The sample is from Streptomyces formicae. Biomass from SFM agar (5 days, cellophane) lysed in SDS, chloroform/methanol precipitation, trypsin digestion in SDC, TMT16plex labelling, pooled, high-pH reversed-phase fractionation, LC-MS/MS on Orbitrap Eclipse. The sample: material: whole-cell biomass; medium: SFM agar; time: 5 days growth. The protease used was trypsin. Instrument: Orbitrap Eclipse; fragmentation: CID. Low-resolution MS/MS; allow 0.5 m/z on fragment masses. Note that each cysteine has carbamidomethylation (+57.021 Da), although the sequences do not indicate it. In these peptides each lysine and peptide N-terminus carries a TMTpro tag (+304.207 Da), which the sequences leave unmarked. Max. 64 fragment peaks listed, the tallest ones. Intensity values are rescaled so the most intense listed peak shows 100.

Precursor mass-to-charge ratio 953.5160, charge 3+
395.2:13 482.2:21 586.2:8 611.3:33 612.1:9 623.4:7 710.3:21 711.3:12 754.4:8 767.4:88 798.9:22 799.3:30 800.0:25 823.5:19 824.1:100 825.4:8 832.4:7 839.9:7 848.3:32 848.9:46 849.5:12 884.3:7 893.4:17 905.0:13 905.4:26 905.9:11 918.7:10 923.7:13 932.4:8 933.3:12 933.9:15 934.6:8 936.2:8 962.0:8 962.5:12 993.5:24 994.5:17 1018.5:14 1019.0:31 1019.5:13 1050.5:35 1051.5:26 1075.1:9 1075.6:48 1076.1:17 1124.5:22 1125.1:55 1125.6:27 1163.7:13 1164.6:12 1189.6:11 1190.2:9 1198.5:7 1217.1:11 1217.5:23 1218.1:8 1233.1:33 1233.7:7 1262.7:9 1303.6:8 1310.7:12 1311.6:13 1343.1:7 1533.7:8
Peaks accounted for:
y3 +GYR	395.2
y4 +S	482.2
y5 +E	611.3
y6 +V	710.3
y7 +L	823.5
y9 +GL	993.5
y10 +G	1050.5
y11 +I	1163.7
y12 +V	1262.7
b10	1310.7
b13²⁺ +SQA	798.9
b14²⁺ +V	848.9
b15²⁺ +I	905.0
b16²⁺ +G	933.3
b17²⁺ +G	962.5
b18²⁺ +L	1019.0
b19²⁺ +L	1075.6
b20²⁺ +V	1125.1
b22²⁺ +ES	1233.1
b24²⁺ +GY	1343.1
b12-H2O²⁺	754.4
y5 iso1	612.1
y6 iso1	711.3
y9 iso1	994.5
y10 iso1	1051.5
Rank 1: SMTTVNTSAISQAVIGGLLVESGYR - 0.99
PTMs: only the fixed ones
Formula: C117[13C]7H209N31[15N]2O41S
Calculated monoisotopic mass: 2857.5180 Da
Precursor error: +2.9 ppm
Backbone bonds with an ion: 12 of 24
Protein match: Putative aminotransferase (KY5_6710c, A0A291QJI4)
Order not fixed by the main ion series: S1-I10, S11-A13, G23-Y24